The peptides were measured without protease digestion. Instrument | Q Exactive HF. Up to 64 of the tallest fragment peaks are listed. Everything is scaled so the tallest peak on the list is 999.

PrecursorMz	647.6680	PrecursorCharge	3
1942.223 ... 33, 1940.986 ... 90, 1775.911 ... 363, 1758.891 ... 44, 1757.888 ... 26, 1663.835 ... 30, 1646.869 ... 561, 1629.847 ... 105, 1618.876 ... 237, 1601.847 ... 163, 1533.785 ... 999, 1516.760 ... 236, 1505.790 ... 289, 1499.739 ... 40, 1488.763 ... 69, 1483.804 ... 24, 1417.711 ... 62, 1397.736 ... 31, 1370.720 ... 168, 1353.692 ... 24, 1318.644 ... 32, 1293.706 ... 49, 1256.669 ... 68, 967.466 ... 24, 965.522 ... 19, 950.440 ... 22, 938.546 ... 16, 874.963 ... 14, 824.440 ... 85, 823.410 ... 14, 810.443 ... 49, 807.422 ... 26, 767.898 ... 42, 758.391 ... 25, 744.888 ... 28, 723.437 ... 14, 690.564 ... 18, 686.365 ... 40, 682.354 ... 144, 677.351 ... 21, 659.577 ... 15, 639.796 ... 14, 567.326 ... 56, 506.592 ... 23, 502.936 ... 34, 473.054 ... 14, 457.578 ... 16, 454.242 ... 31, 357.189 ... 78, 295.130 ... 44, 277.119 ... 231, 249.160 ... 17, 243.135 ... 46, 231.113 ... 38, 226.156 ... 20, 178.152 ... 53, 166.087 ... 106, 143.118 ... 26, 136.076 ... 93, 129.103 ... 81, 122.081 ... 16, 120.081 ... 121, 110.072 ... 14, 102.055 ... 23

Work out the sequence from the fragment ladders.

A neutral mass of 1939.982 Da follows from the precursor at m/z 647.6680 with charge 3+.

b series, read from the N-terminus, beginning at a proton (1.007):
b ion 357.189: +356.182 = an unread stretch
b ion 454.242: +97.053 = P
b ion 567.326: +113.084 = L/I
b ion 682.354: +115.028 = D
b ion 810.443: +128.089 = K
b ion 938.546: +128.103 = K
b ion 1256.669: +318.123 = an unread stretch
b ion 1370.720: +114.051 = N
b ion 1533.785: +163.065 = Y
b ion 1646.869: +113.084 = L/I
b ion 1775.911: +129.042 = E
What remains between the final b ion and the whole peptide (MH+, less water)? 147.07 = F

Sequence with mass gaps: {356.182}PLDKK{318.123}NYLEF. Each L may be isoleucine.

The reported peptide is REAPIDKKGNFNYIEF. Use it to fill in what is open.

356.182 Da is REA, whose residues add up to 356.181.
318.123 Da is GNF, whose residues add up to 318.133.
Peptide mass: 1939.979 Da (calculated).

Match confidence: 99%
Fragment matches: b13 at 1533.785, b14 at 1646.869, b15 at 1775.911, a13 at 1505.790, a14 at 1618.876, b13-NH3 at 1516.760, y2-H2O at 277.119, b12 at 1370.720, b6 at 682.354, Imm-F at 120.081, y1 at 166.087, b14-NH3 at 1629.847, Imm-Y at 136.076, precursor at 1940.986, b3 at 357.189, b11 at 1256.669, b5 at 567.326, b7 at 810.443, internal IE at 243.135, y2 at 295.130, b15-NH3 at 1758.891, b4 at 454.242, b15-H2O at 1757.888, b13-H2O^2 at 758.391, b12-NH3 at 1353.692, Imm-E at 102.055, b12-NH3^2 at 677.351, b8 at 938.546